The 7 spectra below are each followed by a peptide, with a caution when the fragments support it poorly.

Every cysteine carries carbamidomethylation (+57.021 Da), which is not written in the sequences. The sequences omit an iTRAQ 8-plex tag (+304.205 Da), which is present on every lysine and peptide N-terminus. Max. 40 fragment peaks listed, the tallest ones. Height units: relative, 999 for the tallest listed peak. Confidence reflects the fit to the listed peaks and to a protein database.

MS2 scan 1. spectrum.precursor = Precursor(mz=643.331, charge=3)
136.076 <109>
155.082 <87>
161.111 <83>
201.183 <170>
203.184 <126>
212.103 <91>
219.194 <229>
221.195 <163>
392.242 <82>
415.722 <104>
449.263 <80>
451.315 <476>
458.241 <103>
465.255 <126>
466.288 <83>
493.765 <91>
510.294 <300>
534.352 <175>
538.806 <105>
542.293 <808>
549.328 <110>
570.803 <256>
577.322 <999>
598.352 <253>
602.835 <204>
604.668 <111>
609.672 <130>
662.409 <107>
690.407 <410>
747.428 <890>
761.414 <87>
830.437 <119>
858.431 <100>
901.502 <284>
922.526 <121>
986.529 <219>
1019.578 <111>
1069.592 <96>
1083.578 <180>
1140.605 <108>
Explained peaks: 451.315: y1, 598.352: y2, 761.414: y3, 392.242: b1, 449.263: b2, 577.322: b3, 690.407: b4, 747.428: b5, 901.502: b7, 534.352: y2-CH4SO, 830.437: y4-H3PO4, 415.722: y4-H3PO4²⁺, 465.255: y5-H3PO4²⁺, 986.529: y6-H3PO4, 493.765: y6-H3PO4²⁺, 1083.578: y7-H3PO4, 542.293: y7-H3PO4²⁺, 1140.605: y8-H3PO4, 570.803: y8-H3PO4²⁺, 1069.592: b9-H3PO4, 549.328: a3, 662.409: a4, 155.082: int GP, 212.103: int GPG, 136.076: imm Y
Candidates:
1. SGQLGPGVS(ph)YM(ox)K [near certain, 99%]
Formula: C67[13C]14H135N20[15N]2O27PS
Monoisotopic mass: 1926.9736 Da

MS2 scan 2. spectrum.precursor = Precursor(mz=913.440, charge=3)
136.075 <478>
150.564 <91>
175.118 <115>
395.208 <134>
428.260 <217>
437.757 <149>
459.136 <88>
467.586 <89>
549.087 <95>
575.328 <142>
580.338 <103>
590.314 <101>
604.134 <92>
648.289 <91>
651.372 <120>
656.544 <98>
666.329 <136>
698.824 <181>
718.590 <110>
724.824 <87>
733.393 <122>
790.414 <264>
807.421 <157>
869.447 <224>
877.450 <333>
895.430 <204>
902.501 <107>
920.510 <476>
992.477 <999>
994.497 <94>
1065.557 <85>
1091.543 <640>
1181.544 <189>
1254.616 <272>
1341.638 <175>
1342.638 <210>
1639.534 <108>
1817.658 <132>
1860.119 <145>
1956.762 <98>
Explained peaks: none
Candidates: no reliable match

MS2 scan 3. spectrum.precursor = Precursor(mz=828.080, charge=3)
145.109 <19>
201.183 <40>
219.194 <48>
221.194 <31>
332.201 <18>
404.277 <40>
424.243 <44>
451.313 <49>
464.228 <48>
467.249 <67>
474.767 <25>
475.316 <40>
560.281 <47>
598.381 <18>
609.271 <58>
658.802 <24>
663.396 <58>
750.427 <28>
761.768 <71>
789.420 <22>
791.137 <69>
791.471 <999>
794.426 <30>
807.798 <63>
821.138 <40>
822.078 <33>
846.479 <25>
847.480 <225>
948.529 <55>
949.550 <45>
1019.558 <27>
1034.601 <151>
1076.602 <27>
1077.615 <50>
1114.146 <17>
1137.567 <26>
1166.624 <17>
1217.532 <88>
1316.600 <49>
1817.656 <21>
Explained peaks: 451.313: y1, 663.396: y3, 332.201: y3²⁺, 750.427: y4, 847.480: y5, 424.243: y5²⁺, 948.529: y6, 474.767: y6²⁺, 1019.558: y7, 1166.624: y8, 404.277: b1, 1217.532: b9, 1316.600: b10, 822.078: p-H2O³⁺
Candidates:
1. VSSTNS(ph)AADVFATPSPDK [toss-up, 40%]
2. VSS(ph)TNSAADVFATPSPDK [long shot, 25%]
3. VS(ph)STNSAADVFATPSPDK [long shot, 20%]
4. VSST(ph)NSAADVFATPSPDK [long shot, 15%]
The site of the modification is ambiguous.

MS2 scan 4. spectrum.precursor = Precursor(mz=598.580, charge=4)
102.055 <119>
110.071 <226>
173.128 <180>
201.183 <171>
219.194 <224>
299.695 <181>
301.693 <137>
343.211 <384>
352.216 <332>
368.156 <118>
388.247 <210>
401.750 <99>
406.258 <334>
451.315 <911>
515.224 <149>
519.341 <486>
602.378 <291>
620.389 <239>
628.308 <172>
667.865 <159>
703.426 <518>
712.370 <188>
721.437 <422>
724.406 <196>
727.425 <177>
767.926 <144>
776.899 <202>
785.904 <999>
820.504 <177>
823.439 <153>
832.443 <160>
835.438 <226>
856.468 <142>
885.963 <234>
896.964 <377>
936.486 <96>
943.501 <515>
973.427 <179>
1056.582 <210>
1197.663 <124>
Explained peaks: 451.315: y1, 299.695: y2²⁺, 727.425: y3, 856.468: y4, 943.501: y5, 1056.582: y6, 712.370: y9²⁺, 785.904: y10²⁺, 835.438: y11²⁺, 885.963: y12²⁺, 936.486: y13²⁺, 406.258: b1, 519.341: b2, 620.389: b3, 721.437: b4, 820.504: b5, 1197.663: b8, 667.865: b9²⁺, 724.406: b10²⁺, 767.926: b11²⁺, 832.443: b12²⁺, 896.964: b13²⁺, 776.899: y10-H2O²⁺, 602.378: b3-H2O, 703.426: b4-H2O, 823.439: b12-H2O²⁺, 368.156: int TEH, 515.224: int FTEH, 102.055: imm E, 110.071: imm H
Candidates:
1. TLTTVFTEHLSEEFK isolated at M+1 [near certain, 99%]
Formula: C95[13C]14H172N24[15N]2O33
Monoisotopic mass: 2389.2991 Da

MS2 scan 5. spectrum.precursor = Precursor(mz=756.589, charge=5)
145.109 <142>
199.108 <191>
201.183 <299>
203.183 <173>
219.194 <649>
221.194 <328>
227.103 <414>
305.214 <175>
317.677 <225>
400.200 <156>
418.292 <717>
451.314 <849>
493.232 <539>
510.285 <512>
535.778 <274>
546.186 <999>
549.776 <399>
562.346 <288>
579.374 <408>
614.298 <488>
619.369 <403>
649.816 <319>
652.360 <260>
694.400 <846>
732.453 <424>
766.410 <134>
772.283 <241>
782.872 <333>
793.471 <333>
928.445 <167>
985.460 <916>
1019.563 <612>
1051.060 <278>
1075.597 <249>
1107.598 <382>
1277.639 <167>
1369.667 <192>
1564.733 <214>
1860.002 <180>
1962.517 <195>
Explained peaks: none
Candidates: not identified

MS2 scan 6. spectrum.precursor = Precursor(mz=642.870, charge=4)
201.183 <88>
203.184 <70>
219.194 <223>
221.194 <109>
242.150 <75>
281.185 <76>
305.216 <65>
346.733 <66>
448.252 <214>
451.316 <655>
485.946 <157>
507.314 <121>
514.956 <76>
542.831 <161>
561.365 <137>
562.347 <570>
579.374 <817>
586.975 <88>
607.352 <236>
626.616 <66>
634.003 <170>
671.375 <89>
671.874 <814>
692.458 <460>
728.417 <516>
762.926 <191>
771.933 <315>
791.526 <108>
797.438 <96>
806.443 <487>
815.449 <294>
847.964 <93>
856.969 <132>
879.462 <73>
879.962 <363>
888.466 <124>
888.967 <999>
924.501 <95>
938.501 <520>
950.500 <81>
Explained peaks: none
Candidates: none found

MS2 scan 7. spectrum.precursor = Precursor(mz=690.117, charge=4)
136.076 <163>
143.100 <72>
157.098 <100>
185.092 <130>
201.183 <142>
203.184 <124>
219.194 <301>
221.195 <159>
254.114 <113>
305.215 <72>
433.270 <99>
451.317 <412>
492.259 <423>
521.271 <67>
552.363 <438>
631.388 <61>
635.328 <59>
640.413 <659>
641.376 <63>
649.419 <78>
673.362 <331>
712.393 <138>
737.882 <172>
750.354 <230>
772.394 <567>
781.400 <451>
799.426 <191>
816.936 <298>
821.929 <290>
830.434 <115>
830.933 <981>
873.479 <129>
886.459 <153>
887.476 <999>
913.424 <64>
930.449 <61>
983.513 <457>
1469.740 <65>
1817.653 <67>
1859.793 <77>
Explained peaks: 451.317: y1, 552.363: y2, 712.393: y3, 799.426: y4, 886.459: y5, 983.513: y6, 492.259: y6²⁺, 433.270: b1, 635.328: b3, 750.354: b4, 913.424: b5, 673.362: b6²⁺, 737.882: b7²⁺, 781.400: b8²⁺, 830.933: b9²⁺, 887.476: b10²⁺, 772.394: b8-H2O²⁺, 821.929: b9-H2O²⁺, 157.098: int PS-CO, 185.092: int PS, 136.076: imm Y, 305.215: cleaved tag
Candidates:
1. QSDDYKESVLPSSCTK isolated at M+1 [near certain, 99%]
Formula: C97[13C]21H194N29[15N]3O40S
Monoisotopic mass: 2755.4466 Da

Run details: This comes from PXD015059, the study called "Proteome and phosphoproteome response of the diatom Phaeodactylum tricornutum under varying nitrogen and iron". The sample derives from Phaeodactylum tricornutum. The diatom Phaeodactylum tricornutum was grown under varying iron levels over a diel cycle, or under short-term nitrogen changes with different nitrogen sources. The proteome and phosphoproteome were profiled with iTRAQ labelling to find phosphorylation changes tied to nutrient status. The mass spectrometer was LTQ Orbitrap Velos.